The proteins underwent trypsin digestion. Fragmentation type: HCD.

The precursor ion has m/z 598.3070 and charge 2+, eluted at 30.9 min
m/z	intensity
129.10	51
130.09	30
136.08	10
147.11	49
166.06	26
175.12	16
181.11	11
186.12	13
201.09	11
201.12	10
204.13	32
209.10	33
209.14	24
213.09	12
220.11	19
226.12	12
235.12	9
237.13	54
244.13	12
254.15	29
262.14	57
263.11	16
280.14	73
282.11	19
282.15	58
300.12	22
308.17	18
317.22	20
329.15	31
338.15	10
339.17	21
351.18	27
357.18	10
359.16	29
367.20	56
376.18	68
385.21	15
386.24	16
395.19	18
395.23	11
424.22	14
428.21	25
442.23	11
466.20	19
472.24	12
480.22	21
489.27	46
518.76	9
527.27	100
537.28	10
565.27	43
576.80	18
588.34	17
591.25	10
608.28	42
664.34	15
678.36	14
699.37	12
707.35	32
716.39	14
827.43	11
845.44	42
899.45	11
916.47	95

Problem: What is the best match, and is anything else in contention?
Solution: [Carbamyl]-VHAEQVLNDK
Assignment confidence: 0.99

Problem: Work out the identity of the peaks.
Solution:
527.27 → y_9++
916.47 → y_8
280.14 → b_2
376.18 → y_3
262.14 → y_2
129.10 → y_1-H2O
147.11 → y_1
489.27 → y_4
608.28 → b_5
845.44 → y_7
209.10 → int. HA
707.35 → b_6
329.15 → int. AEQ
130.09 → y_1-NH3
359.16 → y_3-NH3
351.18 → b_3
428.21 → int. AEQV
339.17 → int. EQV-H2O
480.22 → b_4
466.20 → int. HAEQ
588.34 → y_5
716.39 → y_6
244.13 → y_2-H2O
472.24 → y_4-NH3
699.37 → y_6-NH3
201.09 → int. AE
827.43 → y_7-H2O
181.11 → int. HA-CO
899.45 → y_8-NH3
442.23 → int. VLND
591.25 → b_5-NH3
357.18 → int. EQV
338.15 → int. HAE
518.76 → y_9-NH3++

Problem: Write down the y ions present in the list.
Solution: y1, y2, y3, y4, y5, y6, y7, y8 and y9.